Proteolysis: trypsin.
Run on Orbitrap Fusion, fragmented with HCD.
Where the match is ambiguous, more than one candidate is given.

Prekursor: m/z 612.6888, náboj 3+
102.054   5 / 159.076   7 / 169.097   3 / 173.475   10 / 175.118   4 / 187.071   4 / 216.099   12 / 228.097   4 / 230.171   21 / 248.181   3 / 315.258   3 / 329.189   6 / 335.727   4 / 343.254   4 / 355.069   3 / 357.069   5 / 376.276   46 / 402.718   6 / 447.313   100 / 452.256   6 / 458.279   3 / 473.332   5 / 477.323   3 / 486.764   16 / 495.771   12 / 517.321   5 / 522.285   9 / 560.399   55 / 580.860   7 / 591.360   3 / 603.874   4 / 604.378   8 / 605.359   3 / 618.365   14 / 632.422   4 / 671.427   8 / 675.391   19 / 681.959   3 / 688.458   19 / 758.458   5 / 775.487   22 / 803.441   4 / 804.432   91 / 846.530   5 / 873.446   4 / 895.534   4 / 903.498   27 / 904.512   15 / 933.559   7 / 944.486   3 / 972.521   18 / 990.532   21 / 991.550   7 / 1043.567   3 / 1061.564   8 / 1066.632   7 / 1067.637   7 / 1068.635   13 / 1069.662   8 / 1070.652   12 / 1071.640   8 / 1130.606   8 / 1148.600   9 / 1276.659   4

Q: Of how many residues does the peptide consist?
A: Residues: 14.

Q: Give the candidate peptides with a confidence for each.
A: [TMT6plex]-LSSTGEVSASQLAK[TMT6plex] (prob. 99%)

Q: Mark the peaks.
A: 102.054 -> E immonium, 159.076 -> internal TG, 187.071 -> internal GE, 216.099 -> internal SQ, 230.171 -> tag ion, 315.258 -> a(1), 343.254 -> b(1), 376.276 -> y(1), 447.313 -> y(2), 458.279 -> y(7)-H2O++, 517.321 -> b(3), 560.399 -> y(3), 618.365 -> b(4), 671.427 -> y(4)-NH3, 675.391 -> b(5), 688.458 -> y(4), 758.458 -> y(5)-NH3, 775.487 -> y(5), 804.432 -> b(6), 846.530 -> y(6), 903.498 -> b(7), 933.559 -> y(7), 972.521 -> b(8)-H2O, 990.532 -> b(8), 1043.567 -> b(9)-H2O, 1061.564 -> b(9), 1148.600 -> b(10), 1276.659 -> b(11)

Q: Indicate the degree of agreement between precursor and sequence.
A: theoretical_mz=612.6875; error=+2.2 ppm.

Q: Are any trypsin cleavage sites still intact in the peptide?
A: There are none.

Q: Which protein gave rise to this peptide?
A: MI domain-containing protein (CHLRE_09g415800v5, A0A2K3DG12), residues 346 to 359.